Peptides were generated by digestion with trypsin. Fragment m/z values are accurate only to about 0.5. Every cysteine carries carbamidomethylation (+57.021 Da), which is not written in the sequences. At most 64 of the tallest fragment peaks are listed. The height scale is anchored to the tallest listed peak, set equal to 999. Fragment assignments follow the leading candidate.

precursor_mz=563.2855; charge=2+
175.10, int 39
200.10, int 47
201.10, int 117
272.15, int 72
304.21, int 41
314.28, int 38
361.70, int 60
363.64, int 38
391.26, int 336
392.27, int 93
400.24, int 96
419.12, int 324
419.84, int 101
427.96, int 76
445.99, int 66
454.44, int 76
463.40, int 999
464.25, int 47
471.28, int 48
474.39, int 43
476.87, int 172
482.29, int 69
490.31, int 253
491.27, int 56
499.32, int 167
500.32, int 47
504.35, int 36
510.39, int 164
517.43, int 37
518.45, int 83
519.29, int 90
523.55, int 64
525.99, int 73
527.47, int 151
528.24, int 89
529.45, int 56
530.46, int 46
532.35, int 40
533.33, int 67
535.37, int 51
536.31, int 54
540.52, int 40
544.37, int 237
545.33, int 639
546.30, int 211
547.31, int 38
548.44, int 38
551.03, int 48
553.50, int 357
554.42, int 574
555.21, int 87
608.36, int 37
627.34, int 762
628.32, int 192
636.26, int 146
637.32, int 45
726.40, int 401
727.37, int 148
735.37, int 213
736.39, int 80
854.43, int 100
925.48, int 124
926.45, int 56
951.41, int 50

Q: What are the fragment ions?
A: 175.10 (y1) | 201.10 (b2) | 272.15 (b3) | 304.21 (y2) | 314.28 (y5 2+) | 391.26 (y3) | 392.27 (y3 M+1) | 400.24 (b4) | 463.40 (y8 2+) | 471.28 (a5) | 482.29 (b5-NH3) | 490.31 (y4) | 491.27 (y4 M+1) | 499.32 (b5) | 500.32 (b5 M+1) | 554.42 (prec-H2O 2+) | 608.36 (a6) | 627.34 (y5) | 628.32 (y5 M+1) | 636.26 (b6) | 637.32 (b6 M+1) | 726.40 (y6) | 727.37 (y6 M+1) | 735.37 (b7) | 736.39 (b7 M+1) | 854.43 (y7) | 925.48 (y8) | 926.45 (y8 M+1) | 951.41 (b9)

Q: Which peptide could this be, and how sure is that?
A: {"AEAQVHVSER": "99%"}

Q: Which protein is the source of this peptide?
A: Uncharacterized protein (CGI_10004918, K1QRY9), residues 184 to 193 (other genes whose proteins hold it: 3).

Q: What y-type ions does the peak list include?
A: y1, y2, y3, y4, y5, y6, y7 and y8.

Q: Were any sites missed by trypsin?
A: No, none.

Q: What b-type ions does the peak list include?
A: b2, b3, b4, b5, b6, b7 and b9.